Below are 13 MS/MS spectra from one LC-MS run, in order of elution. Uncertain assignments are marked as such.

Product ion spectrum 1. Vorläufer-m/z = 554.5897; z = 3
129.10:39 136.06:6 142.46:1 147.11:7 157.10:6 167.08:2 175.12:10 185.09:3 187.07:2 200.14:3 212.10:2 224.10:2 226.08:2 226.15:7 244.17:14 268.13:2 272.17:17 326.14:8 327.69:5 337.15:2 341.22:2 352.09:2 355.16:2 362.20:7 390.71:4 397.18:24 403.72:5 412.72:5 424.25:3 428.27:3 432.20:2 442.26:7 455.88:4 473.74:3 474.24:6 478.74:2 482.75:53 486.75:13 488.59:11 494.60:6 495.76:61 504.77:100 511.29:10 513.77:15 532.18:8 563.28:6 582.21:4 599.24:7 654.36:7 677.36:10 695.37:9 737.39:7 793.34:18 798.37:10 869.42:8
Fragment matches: [(129.10, "y1-H2O"), (147.11, "y1"), (200.14, "b2"), (226.15, "y2-H2O"), (244.17, "y2"), (397.18, "y7 2+"), (424.25, "y4-H2O"), (442.26, "y4"), (511.29, "y5-H3PO4"), (695.37, "y7-H3PO4"), (793.34, "y7"), (798.37, "b8"), (869.42, "b9")]
Best candidate: AKPNNSGEAPSS(+79.97)PTPK (confidence 0.85); alternatively other (confidence 0.15)
PTMs: phosphorylation on S12 | Formula: C66H109N20O28P

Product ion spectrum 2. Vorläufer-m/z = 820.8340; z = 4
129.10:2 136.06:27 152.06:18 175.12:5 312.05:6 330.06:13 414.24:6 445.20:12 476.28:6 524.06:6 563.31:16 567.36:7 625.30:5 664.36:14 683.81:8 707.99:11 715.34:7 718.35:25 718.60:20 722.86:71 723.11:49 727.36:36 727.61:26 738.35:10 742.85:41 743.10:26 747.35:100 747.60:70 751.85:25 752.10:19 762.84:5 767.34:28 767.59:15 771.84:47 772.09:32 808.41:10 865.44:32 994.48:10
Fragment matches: [(175.12, "y1"), (414.24, "b3"), (476.28, "y4"), (563.31, "y5"), (625.30, "y13 2+"), (664.36, "y6"), (808.41, "y8"), (865.44, "y9"), (994.48, "y10")]
Best candidate: ERKPS(+79.97)GGSS(+79.97)RGNS(+79.97)RPGT(+79.97)PSAEGGSTSSTLR (confidence 0.20); alternatively ERKPS(+79.97)GGS(+79.97)SRGNS(+79.97)RPGT(+79.97)PSAEGGSTSSTLR (confidence 0.15); alternatively ERKPS(+79.97)GGS(+79.97)S(+79.97)RGNSRPGT(+79.97)PSAEGGSTSSTLR (confidence 0.15); alternatively ERKPSGGS(+79.97)S(+79.97)RGNS(+79.97)RPGT(+79.97)PSAEGGSTSSTLR (confidence 0.15); alternatively other (confidence 0.35)
Too few site-determining ions to place the modification firmly.

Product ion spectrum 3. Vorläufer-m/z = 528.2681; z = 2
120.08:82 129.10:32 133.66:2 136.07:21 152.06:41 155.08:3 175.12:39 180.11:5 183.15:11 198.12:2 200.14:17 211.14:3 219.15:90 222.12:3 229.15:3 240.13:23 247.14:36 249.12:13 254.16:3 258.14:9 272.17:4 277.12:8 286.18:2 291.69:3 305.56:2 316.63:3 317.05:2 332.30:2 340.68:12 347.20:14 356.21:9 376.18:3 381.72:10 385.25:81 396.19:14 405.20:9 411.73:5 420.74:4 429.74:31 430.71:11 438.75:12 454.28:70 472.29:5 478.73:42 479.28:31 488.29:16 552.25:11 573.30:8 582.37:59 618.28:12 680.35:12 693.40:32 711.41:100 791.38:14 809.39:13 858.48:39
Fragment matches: [(120.08, "imm F"), (175.12, "y1"), (183.15, "int. PL-CO"), (211.14, "int. PL"), (219.15, "a2"), (240.13, "int. EK-H2O"), (247.14, "b2"), (249.12, "int. FE-CO"), (258.14, "int. EK"), (277.12, "int. FE"), (291.69, "y5-H3PO4 2+"), (340.68, "y5 2+"), (356.21, "y6-H3PO4 2+"), (376.18, "b3"), (385.25, "y3"), (396.19, "y6-H2O 2+"), (429.74, "y7-H3PO4 2+"), (454.28, "y4-H3PO4"), (478.73, "y7 2+"), (552.25, "y4"), (573.30, "b5-H3PO4"), (582.37, "y5-H3PO4"), (680.35, "y5"), (711.41, "y6-H3PO4"), (791.38, "y6-H2O"), (809.39, "y6"), (858.48, "y7-H3PO4")]
Best candidate: VFEKS(+79.97)PLR (confidence 0.99)
PTMs: phosphorylation on S5 | Formula: C45H75N12O15P | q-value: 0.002

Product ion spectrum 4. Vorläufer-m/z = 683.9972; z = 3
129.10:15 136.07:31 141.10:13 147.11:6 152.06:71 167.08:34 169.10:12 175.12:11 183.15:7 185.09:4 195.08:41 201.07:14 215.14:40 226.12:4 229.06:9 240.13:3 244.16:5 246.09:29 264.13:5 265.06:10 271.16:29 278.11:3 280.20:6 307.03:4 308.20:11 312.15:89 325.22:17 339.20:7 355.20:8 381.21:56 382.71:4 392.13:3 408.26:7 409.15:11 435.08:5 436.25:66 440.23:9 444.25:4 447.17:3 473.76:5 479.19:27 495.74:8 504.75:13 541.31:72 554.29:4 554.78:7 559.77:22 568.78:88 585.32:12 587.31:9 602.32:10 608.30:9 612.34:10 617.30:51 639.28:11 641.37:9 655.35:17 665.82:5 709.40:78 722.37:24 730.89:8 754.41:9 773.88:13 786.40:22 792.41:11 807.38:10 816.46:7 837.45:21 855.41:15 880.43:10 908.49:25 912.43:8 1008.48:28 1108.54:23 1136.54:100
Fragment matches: -
Best candidate: unknown

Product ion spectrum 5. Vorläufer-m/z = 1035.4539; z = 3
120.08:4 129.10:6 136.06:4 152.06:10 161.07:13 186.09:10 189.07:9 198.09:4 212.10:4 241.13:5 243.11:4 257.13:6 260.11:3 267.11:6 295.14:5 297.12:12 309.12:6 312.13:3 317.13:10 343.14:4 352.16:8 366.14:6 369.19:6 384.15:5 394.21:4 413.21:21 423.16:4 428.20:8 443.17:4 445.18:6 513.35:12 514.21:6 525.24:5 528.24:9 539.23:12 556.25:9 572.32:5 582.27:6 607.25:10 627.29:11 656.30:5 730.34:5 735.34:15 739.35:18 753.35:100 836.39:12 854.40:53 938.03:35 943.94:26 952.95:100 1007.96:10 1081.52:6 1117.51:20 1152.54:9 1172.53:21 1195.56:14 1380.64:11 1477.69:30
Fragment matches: [(120.08, "imm F"), (129.10, "y1-H2O"), (161.07, "a2"), (186.09, "int. QG"), (189.07, "b2"), (212.10, "int. PGG"), (243.11, "int. QN"), (257.13, "int. QGA"), (260.11, "int. MQ"), (267.11, "int. HE"), (317.13, "b3"), (413.21, "y3"), (445.18, "b5"), (514.21, "b6-H2O"), (528.24, "y4"), (607.25, "int. PQDHE"), (627.29, "b7-H2O"), (656.30, "y5"), (730.34, "y13-H2O 2+"), (735.34, "y6-H2O"), (739.35, "y13 2+"), (753.35, "y6"), (836.39, "y7-H2O"), (854.40, "y7"), (952.95, "y18-H3PO4 2+"), (1081.52, "y9"), (1117.51, "y22-H3PO4 2+"), (1195.56, "y10"), (1380.64, "y12"), (1477.69, "y13")]
Best candidate: GMQGASIQGGSQPGGFS(+79.97)PGQNQVTPQDHEK (confidence 0.90)
PTMs: phosphorylation on S17 | Formula: C125H195N40O49PS

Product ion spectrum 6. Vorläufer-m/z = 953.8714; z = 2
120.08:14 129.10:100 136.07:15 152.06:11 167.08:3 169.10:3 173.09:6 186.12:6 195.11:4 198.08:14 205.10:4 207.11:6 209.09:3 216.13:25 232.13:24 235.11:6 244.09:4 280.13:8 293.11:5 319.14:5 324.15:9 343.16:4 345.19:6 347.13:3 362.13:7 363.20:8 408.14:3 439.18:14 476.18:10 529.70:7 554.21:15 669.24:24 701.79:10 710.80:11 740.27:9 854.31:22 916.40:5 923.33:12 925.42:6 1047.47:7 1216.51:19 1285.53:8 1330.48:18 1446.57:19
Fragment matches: [(120.08, "imm F"), (136.07, "imm Y"), (207.11, "a2"), (232.13, "y2"), (235.11, "b2"), (324.15, "int. PPE"), (343.16, "y3-H2O"), (345.19, "b3-H2O"), (363.20, "b3"), (439.18, "int. PPED"), (554.21, "int. PPEDD"), (669.24, "int. PPEDDD"), (916.40, "b8"), (1216.51, "b11"), (1285.53, "b12-H3PO4"), (1446.57, "y13-H3PO4")]
Best candidate: FSKPPEDDDANS(+79.97)YENV (confidence 0.70); alternatively FSKPPEDDDANSY(+79.97)ENV (confidence 0.20)
Too few site-determining ions to place the modification firmly.

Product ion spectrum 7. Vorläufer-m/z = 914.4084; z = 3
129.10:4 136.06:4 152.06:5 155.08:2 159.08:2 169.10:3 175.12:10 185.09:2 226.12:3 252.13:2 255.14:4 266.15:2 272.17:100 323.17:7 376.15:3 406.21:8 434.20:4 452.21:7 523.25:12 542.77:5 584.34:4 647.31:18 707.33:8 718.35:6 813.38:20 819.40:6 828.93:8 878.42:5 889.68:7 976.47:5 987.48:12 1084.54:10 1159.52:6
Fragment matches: [(155.08, "b2"), (169.10, "int. PA"), (175.12, "y1"), (185.09, "int. PS"), (226.12, "int. GPA"), (252.13, "b3"), (255.14, "y2-NH3"), (266.15, "int. PPA"), (272.17, "y2"), (323.17, "b4"), (376.15, "int. PYD"), (434.20, "b5-H2O"), (452.21, "b5"), (523.25, "b6"), (542.77, "y10 2+"), (647.31, "y5"), (707.33, "b8"), (718.35, "y6"), (819.40, "y7"), (976.47, "b11"), (987.48, "y9"), (1084.54, "y10")]
Best candidate: PGPAEAPSPTASPSGDAS(+79.97)PPATAPYDPR (confidence 0.55); alternatively PGPAEAPSPTAS(+79.97)PSGDASPPATAPYDPR (confidence 0.35); alternatively PGPAEAPSPTASPS(+79.97)GDASPPATAPYDPR (confidence 0.05)
Too few site-determining ions to place the modification firmly.

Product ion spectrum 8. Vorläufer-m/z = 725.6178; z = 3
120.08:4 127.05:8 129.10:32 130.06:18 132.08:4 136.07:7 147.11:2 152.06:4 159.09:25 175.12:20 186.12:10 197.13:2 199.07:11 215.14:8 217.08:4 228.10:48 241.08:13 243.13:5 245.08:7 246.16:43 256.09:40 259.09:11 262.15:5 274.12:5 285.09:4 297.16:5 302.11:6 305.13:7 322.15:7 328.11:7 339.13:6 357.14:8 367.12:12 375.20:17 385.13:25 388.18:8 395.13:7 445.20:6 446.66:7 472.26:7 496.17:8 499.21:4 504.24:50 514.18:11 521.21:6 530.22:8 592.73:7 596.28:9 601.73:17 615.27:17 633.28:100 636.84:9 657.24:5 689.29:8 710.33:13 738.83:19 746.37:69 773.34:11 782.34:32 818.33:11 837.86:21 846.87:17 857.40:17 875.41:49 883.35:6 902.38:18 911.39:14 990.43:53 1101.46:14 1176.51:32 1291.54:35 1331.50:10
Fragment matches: [(127.05, "b2-H3PO4"), (159.09, "imm W"), (175.12, "y1"), (186.12, "int. GK"), (215.14, "int. EL-CO"), (217.08, "int. ES"), (241.08, "int. EE-H2O"), (243.13, "int. EL"), (245.08, "int. DE"), (246.16, "y2"), (256.09, "b3-H3PO4"), (259.09, "int. EE"), (274.12, "int. DW-CO"), (302.11, "int. DW"), (375.20, "y3"), (385.13, "b4-H3PO4"), (388.18, "int. SGKD"), (504.24, "y4"), (514.18, "b5-H3PO4"), (601.73, "b11-H3PO4 2+"), (615.27, "y5-H2O"), (633.28, "y5"), (710.33, "y11 2+"), (738.83, "y12 2+"), (746.37, "y6"), (773.34, "y13-H2O 2+"), (782.34, "y13 2+"), (837.86, "y14-H2O 2+"), (846.87, "y14 2+"), (857.40, "y7-H2O"), (875.41, "y7"), (902.38, "y15-H2O 2+"), (911.39, "y15 2+"), (990.43, "y8"), (1176.51, "y9"), (1291.54, "y10"), (1331.50, "b12-H3PO4")]
Best candidate: GS(+79.97)EEESGKDWDELEEEAR (confidence 0.99)
PTMs: phosphorylation on S2 | Formula: C85H128N23O42P | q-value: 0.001

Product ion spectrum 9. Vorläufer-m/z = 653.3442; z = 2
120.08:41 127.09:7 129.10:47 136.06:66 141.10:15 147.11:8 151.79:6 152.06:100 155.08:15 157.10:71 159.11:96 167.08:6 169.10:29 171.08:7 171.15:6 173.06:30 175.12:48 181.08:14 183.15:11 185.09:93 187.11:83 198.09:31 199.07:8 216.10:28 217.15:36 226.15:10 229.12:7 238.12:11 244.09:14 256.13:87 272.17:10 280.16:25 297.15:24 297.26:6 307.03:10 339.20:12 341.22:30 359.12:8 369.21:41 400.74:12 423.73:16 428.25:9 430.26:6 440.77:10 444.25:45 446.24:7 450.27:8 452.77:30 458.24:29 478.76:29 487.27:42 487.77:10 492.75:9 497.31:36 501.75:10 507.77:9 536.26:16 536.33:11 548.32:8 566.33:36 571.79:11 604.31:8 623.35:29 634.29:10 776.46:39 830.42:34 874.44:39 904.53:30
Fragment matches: [(157.10, "a2"), (167.08, "b2-H2O"), (185.09, "b2"), (217.15, "y2"), (238.12, "b3-H2O"), (256.13, "b3"), (339.20, "int. PLQ"), (341.22, "a4"), (369.21, "b4"), (428.25, "int. LQSV"), (452.77, "b9-H3PO4 2+"), (492.75, "b9-H2O 2+"), (497.31, "b5"), (501.75, "b9 2+"), (536.26, "b10-H2O 2+"), (566.33, "b6-H3PO4"), (776.46, "b8-H3PO4"), (874.44, "b8"), (904.53, "b9-H3PO4")]
Best candidate: SPALKS(+79.97)PLQSVV (confidence 0.98)
PTMs: phosphorylation on S6 | Formula: C55H97N14O20P | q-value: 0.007

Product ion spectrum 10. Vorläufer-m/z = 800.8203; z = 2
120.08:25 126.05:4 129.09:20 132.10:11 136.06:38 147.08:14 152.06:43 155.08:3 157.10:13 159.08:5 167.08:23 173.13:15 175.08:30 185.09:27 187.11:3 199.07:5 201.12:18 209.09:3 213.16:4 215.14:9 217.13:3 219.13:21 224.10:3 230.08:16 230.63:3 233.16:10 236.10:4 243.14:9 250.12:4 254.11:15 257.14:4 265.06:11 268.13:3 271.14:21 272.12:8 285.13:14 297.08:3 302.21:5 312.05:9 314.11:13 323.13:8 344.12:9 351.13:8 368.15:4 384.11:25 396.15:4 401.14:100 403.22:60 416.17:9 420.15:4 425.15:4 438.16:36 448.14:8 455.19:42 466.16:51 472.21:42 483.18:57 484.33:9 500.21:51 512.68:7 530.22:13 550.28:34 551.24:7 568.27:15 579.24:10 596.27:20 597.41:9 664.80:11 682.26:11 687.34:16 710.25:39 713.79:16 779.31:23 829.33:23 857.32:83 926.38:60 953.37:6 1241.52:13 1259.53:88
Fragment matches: [(120.08, "imm F"), (132.10, "y1"), (147.08, "a2"), (201.12, "y2-H2O"), (219.13, "y2"), (254.11, "b3-H2O"), (272.12, "b3"), (403.22, "y4"), (550.28, "y5"), (664.80, "y12-H3PO4 2+"), (687.34, "y6"), (713.79, "y12 2+"), (953.37, "b9-H3PO4")]
Best candidate: SSPS(+79.97)TENMHFPSSI (confidence 0.60); alternatively SSPST(+79.97)ENMHFPSSI (confidence 0.35)
Too few site-determining ions to place the modification firmly.

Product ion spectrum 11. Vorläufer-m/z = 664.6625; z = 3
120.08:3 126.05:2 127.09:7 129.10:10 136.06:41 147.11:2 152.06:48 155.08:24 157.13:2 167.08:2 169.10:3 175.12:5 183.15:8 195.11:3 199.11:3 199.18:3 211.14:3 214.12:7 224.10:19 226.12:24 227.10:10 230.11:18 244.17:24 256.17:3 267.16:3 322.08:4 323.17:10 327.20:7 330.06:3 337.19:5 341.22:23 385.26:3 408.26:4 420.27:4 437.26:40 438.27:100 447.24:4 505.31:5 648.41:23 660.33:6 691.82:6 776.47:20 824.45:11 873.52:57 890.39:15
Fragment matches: [(127.09, "int. PG-CO"), (129.10, "y1-H2O"), (147.11, "y1"), (155.08, "int. PG"), (169.10, "int. AP"), (183.15, "int. LP-CO"), (195.11, "int. PP"), (211.14, "int. LP"), (226.12, "int. PGA"), (244.17, "y2"), (323.17, "int. PGAP"), (341.22, "y3"), (437.26, "y9 2+"), (438.27, "y4"), (648.41, "y6"), (776.47, "y8"), (873.52, "y9")]
Best candidate: GDTS(+79.97)PEPELLPGAPLPPPK (confidence 0.80); alternatively GDT(+79.97)SPEPELLPGAPLPPPK (confidence 0.10)
Too few site-determining ions to place the modification firmly.

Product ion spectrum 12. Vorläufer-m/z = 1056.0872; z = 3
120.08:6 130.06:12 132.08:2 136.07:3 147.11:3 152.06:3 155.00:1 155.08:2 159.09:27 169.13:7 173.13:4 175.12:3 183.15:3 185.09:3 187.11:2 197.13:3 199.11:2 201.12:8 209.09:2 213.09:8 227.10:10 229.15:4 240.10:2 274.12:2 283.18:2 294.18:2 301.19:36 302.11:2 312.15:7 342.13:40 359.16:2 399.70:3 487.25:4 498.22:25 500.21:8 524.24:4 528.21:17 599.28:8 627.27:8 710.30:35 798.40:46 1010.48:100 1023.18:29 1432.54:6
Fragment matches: [(147.11, "y1"), (155.08, "int. PG"), (159.09, "imm W"), (169.13, "int. VP-CO"), (173.13, "a2"), (185.09, "int. PD-CO"), (187.11, "y2-NH3"), (197.13, "int. VP"), (199.11, "int. EP-CO"), (201.12, "b2"), (209.09, "int. EP-H2O"), (213.09, "int. PD"), (227.10, "int. EP"), (283.18, "y3-H2O"), (301.19, "y3"), (312.15, "b3-H2O"), (342.13, "int. PED"), (399.70, "y8 2+"), (487.25, "y5"), (498.22, "int. PVDAD"), (524.24, "int. PDPVD"), (528.21, "int. PEDW"), (627.27, "int. PEDWV"), (798.40, "y8"), (1010.48, "y10"), (1432.54, "b14-H3PO4")]
Best candidate: SLETGQDS(+79.97)EDDSGEPEDWVPDPVDADPGK (confidence 0.30); alternatively SLETGQDSEDDS(+79.97)GEPEDWVPDPVDADPGK (confidence 0.25); alternatively SLET(+79.97)GQDSEDDSGEPEDWVPDPVDADPGK (confidence 0.20); alternatively S(+79.97)LETGQDSEDDSGEPEDWVPDPVDADPGK (confidence 0.15)
Too few site-determining ions to place the modification firmly.

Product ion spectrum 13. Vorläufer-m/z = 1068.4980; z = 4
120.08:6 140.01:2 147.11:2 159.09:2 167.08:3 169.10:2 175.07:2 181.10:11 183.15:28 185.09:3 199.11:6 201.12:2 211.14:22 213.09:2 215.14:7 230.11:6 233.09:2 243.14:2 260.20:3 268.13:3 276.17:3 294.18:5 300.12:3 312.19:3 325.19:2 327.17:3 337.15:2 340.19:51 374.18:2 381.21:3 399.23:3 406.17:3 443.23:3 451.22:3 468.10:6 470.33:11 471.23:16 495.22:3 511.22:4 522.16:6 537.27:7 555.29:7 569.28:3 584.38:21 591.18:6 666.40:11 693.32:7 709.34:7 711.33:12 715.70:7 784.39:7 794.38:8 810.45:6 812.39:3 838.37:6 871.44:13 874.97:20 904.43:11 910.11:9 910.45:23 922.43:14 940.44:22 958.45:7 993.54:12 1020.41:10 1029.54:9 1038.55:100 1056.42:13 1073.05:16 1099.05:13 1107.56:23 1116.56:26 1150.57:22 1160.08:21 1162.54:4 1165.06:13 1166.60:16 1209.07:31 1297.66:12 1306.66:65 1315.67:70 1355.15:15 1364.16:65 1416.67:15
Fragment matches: [(147.11, "y1"), (175.07, "b2"), (260.20, "y2"), (294.18, "int. PTL-H2O"), (312.19, "int. PTL"), (325.19, "int. NPL"), (327.17, "int. TQP"), (340.19, "int. PIE"), (399.23, "int. PTLS"), (470.33, "y4"), (522.16, "b5-H2O"), (584.38, "y5"), (810.45, "y15 2+"), (874.97, "y16 2+"), (910.11, "y25 3+"), (958.45, "b10-H3PO4"), (1029.54, "y19-H2O 2+"), (1038.55, "y19 2+"), (1056.42, "b10"), (1073.05, "y20-H3PO4 2+"), (1116.56, "y21-H3PO4 2+"), (1160.08, "y22-H3PO4 2+"), (1209.07, "y22 2+"), (1315.67, "y25-H3PO4 2+")]
Best candidate: SSS(+79.97)PTSSLTQPIEM(+15.99)PTLSSS(+79.97)PTEERPTVGPGQQDNPLLK via the M+1 peak (confidence 0.65); alternatively other (confidence 0.35)

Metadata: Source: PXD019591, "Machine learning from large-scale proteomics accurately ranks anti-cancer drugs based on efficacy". Species of origin: Homo sapiens. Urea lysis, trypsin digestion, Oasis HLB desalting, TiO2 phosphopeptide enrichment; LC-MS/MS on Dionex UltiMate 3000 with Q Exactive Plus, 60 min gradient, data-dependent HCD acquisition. Recorded for this sample: material: cancer cell line. Digestion protease: trypsin. The measurements were made on Q Exactive Plus.